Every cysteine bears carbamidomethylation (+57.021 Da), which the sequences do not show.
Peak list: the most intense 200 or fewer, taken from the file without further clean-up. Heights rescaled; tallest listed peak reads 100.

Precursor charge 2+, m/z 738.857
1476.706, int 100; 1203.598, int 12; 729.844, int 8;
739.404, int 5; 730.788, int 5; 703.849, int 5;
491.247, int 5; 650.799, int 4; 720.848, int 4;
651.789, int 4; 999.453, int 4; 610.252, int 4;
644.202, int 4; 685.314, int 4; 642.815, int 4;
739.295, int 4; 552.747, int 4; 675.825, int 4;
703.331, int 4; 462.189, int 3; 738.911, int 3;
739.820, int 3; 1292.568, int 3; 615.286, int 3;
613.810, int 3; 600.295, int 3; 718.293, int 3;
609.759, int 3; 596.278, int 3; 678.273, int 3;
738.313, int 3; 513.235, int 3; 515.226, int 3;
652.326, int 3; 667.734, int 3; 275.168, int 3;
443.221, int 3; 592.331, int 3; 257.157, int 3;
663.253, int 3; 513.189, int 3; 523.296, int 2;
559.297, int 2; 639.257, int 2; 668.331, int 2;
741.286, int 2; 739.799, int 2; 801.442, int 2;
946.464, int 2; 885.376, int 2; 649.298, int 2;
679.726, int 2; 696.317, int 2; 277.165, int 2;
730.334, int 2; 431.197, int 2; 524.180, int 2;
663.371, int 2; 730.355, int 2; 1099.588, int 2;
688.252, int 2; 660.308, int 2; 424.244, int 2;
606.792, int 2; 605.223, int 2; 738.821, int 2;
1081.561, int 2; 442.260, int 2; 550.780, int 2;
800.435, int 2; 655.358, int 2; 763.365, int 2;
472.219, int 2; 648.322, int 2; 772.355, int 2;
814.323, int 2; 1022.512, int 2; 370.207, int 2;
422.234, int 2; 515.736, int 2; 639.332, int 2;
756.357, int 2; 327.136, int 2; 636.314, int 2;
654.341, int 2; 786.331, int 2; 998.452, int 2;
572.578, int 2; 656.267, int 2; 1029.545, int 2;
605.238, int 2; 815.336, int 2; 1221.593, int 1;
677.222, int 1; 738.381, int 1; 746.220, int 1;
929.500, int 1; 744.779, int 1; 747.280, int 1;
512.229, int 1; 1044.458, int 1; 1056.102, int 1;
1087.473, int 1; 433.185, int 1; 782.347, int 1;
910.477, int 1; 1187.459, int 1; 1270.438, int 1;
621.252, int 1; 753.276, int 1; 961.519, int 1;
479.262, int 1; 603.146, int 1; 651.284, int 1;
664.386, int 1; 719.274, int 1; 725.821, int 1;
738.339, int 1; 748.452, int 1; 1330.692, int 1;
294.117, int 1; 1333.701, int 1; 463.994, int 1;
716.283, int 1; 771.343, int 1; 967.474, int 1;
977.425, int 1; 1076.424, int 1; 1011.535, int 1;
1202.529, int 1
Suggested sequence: ASDSSTQHALGFQK (prob. 90%)
Mods: none | Monoisotopic mass: 1475.7005 Da | Intensity explained: 13% | Bonds covered: 9 of 13 | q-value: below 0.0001 | Measured neutral mass: 1475.699 Da | Order taken from the database: S2-D3, T6-Q7, Q13-K14
Peak labels:
1203.598  y11
729.844  precursor-H2O^2+
650.799  y12-H2O^2+
703.331  y13^2+
275.168  y2
592.331  y5
257.157  y2-H2O
730.334  precursor-NH3^2+
663.371  y6
800.435  y7
814.323  b8
422.234  y3
786.331  a8
998.452  b10
1029.545  y9
479.262  y4
1011.535  y9-H2O
1202.529  b12

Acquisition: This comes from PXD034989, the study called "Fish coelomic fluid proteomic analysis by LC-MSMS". Proteins were proteolysed with trypsin. The mass spectrometer was timsTOF Pro.